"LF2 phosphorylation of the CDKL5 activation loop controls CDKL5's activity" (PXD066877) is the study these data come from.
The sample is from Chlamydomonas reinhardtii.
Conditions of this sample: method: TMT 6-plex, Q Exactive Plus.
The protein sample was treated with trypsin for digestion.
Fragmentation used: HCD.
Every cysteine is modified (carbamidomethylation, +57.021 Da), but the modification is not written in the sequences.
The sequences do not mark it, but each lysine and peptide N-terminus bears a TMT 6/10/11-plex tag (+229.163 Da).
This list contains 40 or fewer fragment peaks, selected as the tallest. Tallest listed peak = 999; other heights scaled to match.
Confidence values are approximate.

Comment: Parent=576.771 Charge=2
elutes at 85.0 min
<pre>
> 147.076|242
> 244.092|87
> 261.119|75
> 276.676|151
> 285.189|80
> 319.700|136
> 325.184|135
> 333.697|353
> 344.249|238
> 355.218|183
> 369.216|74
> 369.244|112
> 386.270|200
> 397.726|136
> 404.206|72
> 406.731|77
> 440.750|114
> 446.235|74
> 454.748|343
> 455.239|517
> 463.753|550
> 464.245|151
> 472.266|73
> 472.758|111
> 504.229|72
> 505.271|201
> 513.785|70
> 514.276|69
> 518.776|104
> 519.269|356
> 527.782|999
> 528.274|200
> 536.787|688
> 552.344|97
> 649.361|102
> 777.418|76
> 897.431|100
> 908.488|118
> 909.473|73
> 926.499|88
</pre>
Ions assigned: 147.076 (y1) | 244.092 (y2-NH3) | 261.119 (y2) | 333.697 (b4-H3PO4 2+) | 369.216 (b5-H3PO4 2+) | 386.270 (b1) | 397.726 (b6-H3PO4 2+) | 454.748 (b7-H3PO4 2+) | 527.782 (p-H3PO4 2+) | 552.344 (b3-H3PO4) | 908.488 (b7-H3PO4)
Proposed sequence: RPS(ph)NAGNQ
Match confidence: 99%
Elemental formula: C40[13C]4H75N15[15N]O18P
Calculated mass: 1151.5287 Da
Explained intensity: 35%
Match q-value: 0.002
Protein: Cytoplasmic dynein 2 light intermediate chain 1 (D1BLIC, Q7XA07)
Position in protein: 420-427
Organism: Chlamydomonas reinhardtii
Measured neutral mass: 1151.527 Da
Stretches of unproven order: P2-G6